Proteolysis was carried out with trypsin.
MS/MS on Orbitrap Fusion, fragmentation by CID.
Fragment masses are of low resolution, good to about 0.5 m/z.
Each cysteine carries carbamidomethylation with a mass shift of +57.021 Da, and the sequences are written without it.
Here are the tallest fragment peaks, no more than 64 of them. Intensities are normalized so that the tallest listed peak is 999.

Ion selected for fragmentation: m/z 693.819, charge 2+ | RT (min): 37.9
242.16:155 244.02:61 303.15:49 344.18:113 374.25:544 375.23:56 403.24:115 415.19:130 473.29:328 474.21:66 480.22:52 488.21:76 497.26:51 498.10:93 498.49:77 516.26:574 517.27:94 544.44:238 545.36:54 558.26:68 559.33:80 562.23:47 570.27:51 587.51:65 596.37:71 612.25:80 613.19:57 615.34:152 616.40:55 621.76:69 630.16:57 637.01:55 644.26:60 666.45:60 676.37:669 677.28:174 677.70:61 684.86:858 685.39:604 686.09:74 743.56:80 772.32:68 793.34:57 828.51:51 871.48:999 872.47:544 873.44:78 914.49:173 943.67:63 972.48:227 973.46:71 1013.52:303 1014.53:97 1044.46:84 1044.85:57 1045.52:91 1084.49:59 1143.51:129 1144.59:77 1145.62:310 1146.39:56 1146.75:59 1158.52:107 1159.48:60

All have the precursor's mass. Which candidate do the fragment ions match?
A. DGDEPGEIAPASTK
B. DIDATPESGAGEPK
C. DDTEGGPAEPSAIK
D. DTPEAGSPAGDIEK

Pick B, DIDATPESGAGEPK.

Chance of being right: 99%
Explained peaks: b3 at 344.18; b4 at 415.19; a5 at 488.21; b5-18 at 498.10; b5 at 516.26; b5 isotope at 517.27; y6 at 558.26; prec-18^2+ at 684.86; y9 at 871.48; y9 isotope at 872.47; y10 at 972.48; y10 isotope at 973.46; b12 at 1143.51; b12 isotope at 1144.59; y12 at 1158.52; y12 isotope at 1159.48